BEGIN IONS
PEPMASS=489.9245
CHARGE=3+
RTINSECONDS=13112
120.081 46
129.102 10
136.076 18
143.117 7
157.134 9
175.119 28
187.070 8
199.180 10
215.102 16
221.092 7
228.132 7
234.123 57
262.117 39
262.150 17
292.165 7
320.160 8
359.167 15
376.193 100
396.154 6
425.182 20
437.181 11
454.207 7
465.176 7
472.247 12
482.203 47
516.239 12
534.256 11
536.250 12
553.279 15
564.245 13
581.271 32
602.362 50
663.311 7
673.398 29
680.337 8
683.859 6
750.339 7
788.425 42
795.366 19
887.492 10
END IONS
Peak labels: y1 +R at 175.119; y2 +S at 262.150; y3 +N at 376.193; y5 +LI at 602.362; y6 +A at 673.398; y7 +D at 788.425; y8 +V at 887.492; b2 +[+57.0215]-GF at 262.117; b3 +Y at 425.182; b4 +G at 482.203; b5 +V at 581.271; b6 +V at 680.337; b7 +D at 795.366; y3-NH3 at 359.167; y4-NH3 at 472.247; a2 at 234.123; a4 at 454.207; a5 at 553.279; internal DA at 187.070; internal VD at 215.102; internal YG at 221.092; internal IN at 228.132; internal YGV at 320.160; immonium F at 120.081; immonium Y at 136.076
Top hit: [+57.0215]-GFYGVVDALINSR (prob. 0.70)
Precursor neutral mass: 1466.752 Da

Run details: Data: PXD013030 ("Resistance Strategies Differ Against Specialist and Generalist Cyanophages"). The enzyme used for digestion was trypsin. Measured on Q Exactive (HCD).